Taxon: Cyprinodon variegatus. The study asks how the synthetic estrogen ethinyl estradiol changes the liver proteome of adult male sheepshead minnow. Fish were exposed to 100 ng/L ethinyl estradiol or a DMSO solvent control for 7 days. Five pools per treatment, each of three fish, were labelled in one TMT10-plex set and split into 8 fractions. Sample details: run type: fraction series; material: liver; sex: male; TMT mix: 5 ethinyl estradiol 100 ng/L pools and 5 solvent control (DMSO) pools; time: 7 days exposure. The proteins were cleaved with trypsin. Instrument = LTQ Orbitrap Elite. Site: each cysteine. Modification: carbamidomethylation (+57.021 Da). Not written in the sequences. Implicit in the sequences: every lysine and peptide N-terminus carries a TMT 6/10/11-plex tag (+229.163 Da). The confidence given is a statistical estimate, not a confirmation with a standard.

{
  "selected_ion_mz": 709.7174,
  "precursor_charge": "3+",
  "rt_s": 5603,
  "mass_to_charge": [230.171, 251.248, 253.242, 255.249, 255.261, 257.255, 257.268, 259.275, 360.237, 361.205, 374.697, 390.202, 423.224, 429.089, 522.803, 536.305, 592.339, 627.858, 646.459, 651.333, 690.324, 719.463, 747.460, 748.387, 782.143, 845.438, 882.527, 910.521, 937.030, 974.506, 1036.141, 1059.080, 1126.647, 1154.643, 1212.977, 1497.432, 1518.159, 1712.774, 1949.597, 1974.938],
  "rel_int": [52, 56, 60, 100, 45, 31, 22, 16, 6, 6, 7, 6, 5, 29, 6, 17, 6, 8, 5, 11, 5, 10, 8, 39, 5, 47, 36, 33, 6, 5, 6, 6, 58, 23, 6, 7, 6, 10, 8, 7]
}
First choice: CKYPFQPPDCK (0.99)
Formula: C88[13C]12H154N19[15N]3O24S2
Precursor mass error: +2.0 ppm
Explained intensity: 43%
Bond coverage: 8 of 10
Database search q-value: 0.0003
Peaks accounted for: tag ion (230.17), y4^2 (374.70), b1 (390.20), y5^2 (423.22), y2 (536.31), y3 (651.33), a2 (719.46), b2 (747.46), y4 (748.39), y5 (845.44), a3 (882.53), b3 (910.52), a5 (1126.65), b5 (1154.64)